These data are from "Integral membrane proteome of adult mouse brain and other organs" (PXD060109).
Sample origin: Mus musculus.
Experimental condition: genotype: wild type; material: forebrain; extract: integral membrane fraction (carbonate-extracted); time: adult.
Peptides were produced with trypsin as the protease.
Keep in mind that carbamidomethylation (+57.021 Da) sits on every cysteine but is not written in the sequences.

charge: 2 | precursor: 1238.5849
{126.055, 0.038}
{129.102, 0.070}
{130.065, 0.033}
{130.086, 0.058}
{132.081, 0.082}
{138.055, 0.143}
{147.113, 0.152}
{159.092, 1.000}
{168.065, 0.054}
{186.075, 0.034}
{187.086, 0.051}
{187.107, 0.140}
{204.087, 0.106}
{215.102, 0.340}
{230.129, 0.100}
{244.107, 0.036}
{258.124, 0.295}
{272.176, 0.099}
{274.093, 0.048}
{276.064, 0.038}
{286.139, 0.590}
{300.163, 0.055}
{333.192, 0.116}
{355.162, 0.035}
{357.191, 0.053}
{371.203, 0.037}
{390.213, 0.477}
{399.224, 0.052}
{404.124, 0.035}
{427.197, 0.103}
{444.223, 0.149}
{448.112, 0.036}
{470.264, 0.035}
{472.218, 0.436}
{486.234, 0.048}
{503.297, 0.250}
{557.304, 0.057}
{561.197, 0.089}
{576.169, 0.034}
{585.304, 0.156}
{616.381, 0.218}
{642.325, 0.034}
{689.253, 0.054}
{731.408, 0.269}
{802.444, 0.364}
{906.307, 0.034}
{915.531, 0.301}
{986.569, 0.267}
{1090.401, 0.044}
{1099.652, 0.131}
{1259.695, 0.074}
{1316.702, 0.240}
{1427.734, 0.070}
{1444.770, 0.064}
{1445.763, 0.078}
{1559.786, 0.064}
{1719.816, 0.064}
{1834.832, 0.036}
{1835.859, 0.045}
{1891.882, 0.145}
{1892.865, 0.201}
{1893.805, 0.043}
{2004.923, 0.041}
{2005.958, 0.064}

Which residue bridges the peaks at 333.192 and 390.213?
The match is glycine (G): gap 57.021, residue mass 57.021.

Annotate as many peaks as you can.
159.092 imm W
286.139 b3
390.213 y3
472.218 b4
802.444 y7
215.102 b2
915.531 y8
258.124 int(AW)
731.408 y6
986.569 y9
503.297 y4
1316.702 y12
616.381 y5
585.304 b5
147.113 y1
444.223 a4
1891.882 y17
187.107 a2
1099.652 y10
333.192 y2
230.129 int(AW-CO)
1445.763 y13 isotope
129.102 y1-H2O
1427.734 y13-NH3
1444.770 y13
1719.816 y15
1559.786 y14
130.086 y1-NH3
557.304 a5
357.191 int(VAW)
399.224 int(DLLG)
276.064 int(DC)
244.107 int(GW)
1834.832 y16
448.112 int(GDCD)
404.124 int(CDQ)
642.325 b6

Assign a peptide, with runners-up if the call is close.
1. DVAWLGDCDQGCLALADLLGWK, near certain, 99%

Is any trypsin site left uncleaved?
It has none.

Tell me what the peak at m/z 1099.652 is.
m/z 1099.652 is assigned as y10, that is, the last 10 residues (LALADLLGWK), charge 1+.

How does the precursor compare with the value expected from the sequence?
By calculation the m/z is 1238.5854, which means an error of -0.4 ppm.

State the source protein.
NAD-dependent protein deacetylase sirtuin-2 (Sirt2, Q8VDQ8), residues 317 to 338.